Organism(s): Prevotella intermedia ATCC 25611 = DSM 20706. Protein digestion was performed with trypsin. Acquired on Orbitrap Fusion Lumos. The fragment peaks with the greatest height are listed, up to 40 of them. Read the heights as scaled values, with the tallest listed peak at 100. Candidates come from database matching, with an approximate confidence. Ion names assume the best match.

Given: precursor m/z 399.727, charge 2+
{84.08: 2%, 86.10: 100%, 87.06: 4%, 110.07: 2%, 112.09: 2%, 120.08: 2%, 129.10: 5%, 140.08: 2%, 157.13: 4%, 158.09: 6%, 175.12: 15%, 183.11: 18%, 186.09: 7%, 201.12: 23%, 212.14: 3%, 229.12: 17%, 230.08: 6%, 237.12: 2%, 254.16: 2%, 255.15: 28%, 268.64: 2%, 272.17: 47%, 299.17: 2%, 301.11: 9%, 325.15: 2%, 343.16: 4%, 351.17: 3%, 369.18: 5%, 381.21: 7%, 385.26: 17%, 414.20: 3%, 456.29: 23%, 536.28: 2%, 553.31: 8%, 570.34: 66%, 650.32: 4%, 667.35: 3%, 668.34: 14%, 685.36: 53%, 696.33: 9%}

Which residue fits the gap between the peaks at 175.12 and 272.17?
Observed 97.05, residue mass 97.05, matched to proline (P).

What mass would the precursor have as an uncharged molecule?
797.439 Da, calculated as (m/z − 1.00728) × 2.

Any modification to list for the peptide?
No, there is none to report.

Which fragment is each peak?
86.10 immonium L/I | 87.06 immonium N | 112.09 immonium R-NH3 | 158.09 y1-NH3 | 175.12 y1 | 186.09 internal NA | 201.12 a2 | 229.12 b2 | 230.08 internal DN | 254.16 y2-H2O | 255.15 y2-NH3 | 272.17 y2 | 299.17 internal NAI | 301.11 internal DNA | 325.15 b3-H2O | 343.16 b3 | 385.26 y3 | 414.20 b4 | 456.29 y4 | 553.31 y5-NH3 | 570.34 y5 | 667.35 y6-H2O | 668.34 y6-NH3 | 685.36 y6

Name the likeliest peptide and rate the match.
  LDNAIPR (near certain, 99%)

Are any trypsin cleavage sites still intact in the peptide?
None.

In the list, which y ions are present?
y1, y2, y3, y4, y5 and y6.